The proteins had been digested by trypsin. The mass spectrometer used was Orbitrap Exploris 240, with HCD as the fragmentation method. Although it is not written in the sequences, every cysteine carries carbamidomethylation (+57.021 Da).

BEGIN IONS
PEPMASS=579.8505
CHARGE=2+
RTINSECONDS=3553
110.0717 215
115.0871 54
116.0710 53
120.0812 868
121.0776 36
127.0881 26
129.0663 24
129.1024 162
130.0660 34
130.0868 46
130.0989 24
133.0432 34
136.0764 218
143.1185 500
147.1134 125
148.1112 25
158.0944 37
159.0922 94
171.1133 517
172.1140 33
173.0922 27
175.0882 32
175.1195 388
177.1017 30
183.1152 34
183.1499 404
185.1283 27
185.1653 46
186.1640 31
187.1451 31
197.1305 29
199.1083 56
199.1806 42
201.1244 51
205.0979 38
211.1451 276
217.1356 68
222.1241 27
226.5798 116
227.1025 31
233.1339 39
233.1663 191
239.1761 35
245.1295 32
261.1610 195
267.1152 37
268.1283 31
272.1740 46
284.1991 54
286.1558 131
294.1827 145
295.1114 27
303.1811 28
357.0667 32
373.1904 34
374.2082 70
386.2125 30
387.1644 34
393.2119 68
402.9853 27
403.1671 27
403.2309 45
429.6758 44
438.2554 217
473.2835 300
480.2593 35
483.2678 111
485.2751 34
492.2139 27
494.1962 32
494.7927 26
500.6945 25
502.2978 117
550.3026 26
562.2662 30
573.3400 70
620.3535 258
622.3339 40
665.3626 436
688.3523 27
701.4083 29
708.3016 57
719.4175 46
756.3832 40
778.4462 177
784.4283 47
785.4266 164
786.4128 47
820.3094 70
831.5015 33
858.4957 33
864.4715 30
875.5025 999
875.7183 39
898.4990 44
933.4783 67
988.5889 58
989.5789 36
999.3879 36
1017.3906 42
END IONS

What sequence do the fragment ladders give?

The neutral mass of the precursor (m/z 579.8505, 2+) is 1157.686 Da.

y series from the C-terminal end, starting value H2O + H+ (19.018):
y1 175.1195: +156.1017 = R
y3 403.2309: +228.1114 = a gap that fits D + L/I, or E + V, or M + P (order open)
y4 502.2978: +99.0669 = V
y5 665.3626: +163.0648 = Y
y6 778.4462: +113.0836 = L/I
y7 875.5025: +97.0563 = P
y8 988.5889: +113.0864 = L/I
Last y -> MH+ (whole peptide): 170.10 = a gap that fits A + V, or G + L/I (order open)

Reading from the N-terminal end, the b series starts at a proton (1.007):
b2 171.1133: +170.1060 = a gap that fits A + V, or G + L/I (order open)
b3 284.1991: +113.0858 = L/I

Reading, N- to C-terminus: {170.1060}LPLYV{228.1114}R (unresolved stretches are given as masses). Read L as L or I.

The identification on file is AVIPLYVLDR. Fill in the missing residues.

AV weighs 170.106, for the gap of 170.1060.
LD weighs 228.111, for the gap of 228.1114.
Whole peptide: calculated 1157.681 Da, measured 1157.686.

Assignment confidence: confident
Labelled peaks:
m/z 136.08: Y immonium
m/z 143.12: a2
m/z 158.09: y1-NH3
m/z 171.11: b2
m/z 175.12: y1
m/z 284.20: b3
m/z 374.21: int PLY
m/z 403.23: y3
m/z 438.26: y7++
m/z 485.28: y4-NH3
m/z 494.79: y8++
m/z 502.30: y4
m/z 665.36: y5
m/z 778.45: y6
m/z 875.50: y7
m/z 988.59: y8